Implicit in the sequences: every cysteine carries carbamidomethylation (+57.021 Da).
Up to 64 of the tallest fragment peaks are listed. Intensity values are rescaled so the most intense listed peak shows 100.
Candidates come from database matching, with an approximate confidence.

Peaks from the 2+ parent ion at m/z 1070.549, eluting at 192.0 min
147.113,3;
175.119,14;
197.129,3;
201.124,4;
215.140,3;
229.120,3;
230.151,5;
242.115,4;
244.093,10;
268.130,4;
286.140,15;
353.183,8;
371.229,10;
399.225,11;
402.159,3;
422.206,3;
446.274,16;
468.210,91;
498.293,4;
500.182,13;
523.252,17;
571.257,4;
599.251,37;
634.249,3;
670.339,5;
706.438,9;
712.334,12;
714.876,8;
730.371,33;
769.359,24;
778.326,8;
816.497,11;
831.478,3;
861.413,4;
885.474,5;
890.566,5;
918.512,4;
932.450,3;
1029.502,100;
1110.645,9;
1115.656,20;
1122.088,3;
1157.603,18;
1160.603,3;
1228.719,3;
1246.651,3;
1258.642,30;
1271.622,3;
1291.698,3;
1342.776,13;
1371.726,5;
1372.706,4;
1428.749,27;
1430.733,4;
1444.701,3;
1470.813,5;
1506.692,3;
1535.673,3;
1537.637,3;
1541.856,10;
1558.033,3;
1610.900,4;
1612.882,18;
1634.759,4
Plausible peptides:
1. [Gln->pyro-Glu]-QIQDMLGLTKPAMPMQQAR (confidence 0.99)
Modified residues: cyclisation to pyroglutamate on the N-terminus | Elemental formula: C91H154N26O27S3 | Explained intensity: 60% | Protein match: Protein transport protein Sec23B (SEC23B, Q15437) | Taxon: Homo sapiens | Measured neutral mass: 2139.083 Da
Fragment ions: 1029.502 -> y9; 468.210 -> b4; 599.251 -> b5; 730.371 -> y6; 1258.642 -> y11; 1428.749 -> y13; 769.359 -> b7; 1157.603 -> y10; 175.119 -> y1; 712.334 -> b6; 244.093 -> int. QD; 353.183 -> b3; 714.876 -> y13(2+); 230.151 -> int. TK; 1371.726 -> y12; 861.413 -> y7; 571.257 -> a5; 932.450 -> y8; 215.140 -> int. LT; 197.129 -> a2

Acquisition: The sample is from Homo sapiens. Conditions of this sample: material: colon mucosa biopsy (sigmoid); clinical group: ulcerative colitis (non-inflamed tissue); method: nanoLC C18, Q Exactive Plus, positive DDA, label-free. The protein sample was treated with trypsin for digestion. The technique used to fragment the peptides was HCD.